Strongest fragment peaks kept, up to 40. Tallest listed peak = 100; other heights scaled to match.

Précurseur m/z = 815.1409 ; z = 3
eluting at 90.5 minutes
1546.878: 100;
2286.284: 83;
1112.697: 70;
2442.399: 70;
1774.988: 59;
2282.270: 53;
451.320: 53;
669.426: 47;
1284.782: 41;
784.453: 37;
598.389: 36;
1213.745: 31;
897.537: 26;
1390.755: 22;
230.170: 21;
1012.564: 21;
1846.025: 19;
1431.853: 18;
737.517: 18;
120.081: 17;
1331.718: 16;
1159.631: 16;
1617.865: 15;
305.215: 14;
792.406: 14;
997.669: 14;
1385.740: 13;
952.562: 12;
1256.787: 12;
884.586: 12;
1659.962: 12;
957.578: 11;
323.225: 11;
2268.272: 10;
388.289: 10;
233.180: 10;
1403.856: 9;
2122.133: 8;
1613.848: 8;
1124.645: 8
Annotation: y_4 (1112.697), y_1 (451.320), y_5 (1213.745), b_10 (1331.718), whole tag (305.215), y_3 (997.669)
Ranked matches:
- GSSQQPNK(tmtpro)VTDK(tmtpro)NK(tmtpro) [leaning]

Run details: The biological source of the sample is Rattus norvegicus. Digestion enzyme: trypsin. Note that the instrument was Q Exactive HF.